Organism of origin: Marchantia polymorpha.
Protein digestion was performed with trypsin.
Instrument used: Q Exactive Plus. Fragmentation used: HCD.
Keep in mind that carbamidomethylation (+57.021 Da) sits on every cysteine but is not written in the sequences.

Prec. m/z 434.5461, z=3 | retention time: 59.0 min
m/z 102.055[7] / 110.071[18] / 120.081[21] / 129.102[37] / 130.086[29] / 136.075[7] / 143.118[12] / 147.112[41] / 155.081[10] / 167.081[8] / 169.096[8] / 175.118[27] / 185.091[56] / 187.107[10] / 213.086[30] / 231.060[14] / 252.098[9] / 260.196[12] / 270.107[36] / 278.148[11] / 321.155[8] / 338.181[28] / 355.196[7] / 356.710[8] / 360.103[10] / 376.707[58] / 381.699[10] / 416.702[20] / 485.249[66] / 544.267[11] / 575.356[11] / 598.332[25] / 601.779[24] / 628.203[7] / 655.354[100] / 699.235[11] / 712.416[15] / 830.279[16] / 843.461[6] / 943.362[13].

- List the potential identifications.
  {"VDDEMHAMLIK": "almost certain, 99%"}

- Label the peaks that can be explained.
  immonium E	102.055
immonium H	110.071
y1-H2O	129.102
y1-NH3	130.086
y1	147.112
a2	187.107
y2	260.196
y6^2	356.710
internal DDE	360.103
y9^2	544.267
y5	575.356
y10^2	601.779
y6	712.416
y7	843.461